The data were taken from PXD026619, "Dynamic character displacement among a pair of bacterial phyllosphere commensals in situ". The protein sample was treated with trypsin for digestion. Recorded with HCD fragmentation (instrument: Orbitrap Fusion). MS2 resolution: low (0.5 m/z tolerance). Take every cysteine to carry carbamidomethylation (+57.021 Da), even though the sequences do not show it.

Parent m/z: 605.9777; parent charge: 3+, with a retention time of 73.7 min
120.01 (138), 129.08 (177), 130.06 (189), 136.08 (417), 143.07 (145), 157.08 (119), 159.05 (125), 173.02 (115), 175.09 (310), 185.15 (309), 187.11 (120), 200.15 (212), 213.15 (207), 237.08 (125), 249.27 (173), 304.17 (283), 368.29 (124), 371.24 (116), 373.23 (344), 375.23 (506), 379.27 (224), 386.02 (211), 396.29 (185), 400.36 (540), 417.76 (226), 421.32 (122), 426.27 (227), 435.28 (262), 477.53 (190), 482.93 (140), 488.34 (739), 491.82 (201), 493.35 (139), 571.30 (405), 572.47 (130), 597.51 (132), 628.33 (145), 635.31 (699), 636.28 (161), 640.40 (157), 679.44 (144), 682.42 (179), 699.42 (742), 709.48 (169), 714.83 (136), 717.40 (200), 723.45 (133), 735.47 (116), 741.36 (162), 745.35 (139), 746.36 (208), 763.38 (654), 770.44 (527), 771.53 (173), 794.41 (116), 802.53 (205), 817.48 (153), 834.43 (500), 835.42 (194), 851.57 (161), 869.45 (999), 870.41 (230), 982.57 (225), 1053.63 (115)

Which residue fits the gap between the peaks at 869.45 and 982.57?
The step is 113.12; leucine or isoleucine (L/I) has residue mass 113.08 and matches it.

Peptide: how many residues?
The peptide has 17 residues.

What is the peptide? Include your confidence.
GAIHNFTAGLAQM[+15.9949]LAER
Posterior probability: 99%

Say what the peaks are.
b9 869.45, y4 488.34, y5 635.31, y6 763.38, y3 375.23, y7 834.43, y1 175.09, y2 304.17, b9^2 435.28, b9 13C 870.41, b9-18^2 426.27, y7^2 417.76, b10 982.57, b4 379.27, y6-17 746.36, b10^2 491.82, y7 13C 835.42, b2 129.08, b7 741.36, y5 13C 636.28, b6 640.40, b10-18^2 482.93, b5 493.35, y6-18 745.35, imm. F 120.01, y1-18 157.08, b8-18 794.41, b7^2 371.24, b11 1053.63

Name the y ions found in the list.
y1, y2, y3, y4, y5, y6 and y7.

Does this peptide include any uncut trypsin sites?
None.

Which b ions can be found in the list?
b2, b4, b5, b6, b7, b9, b10 and b11.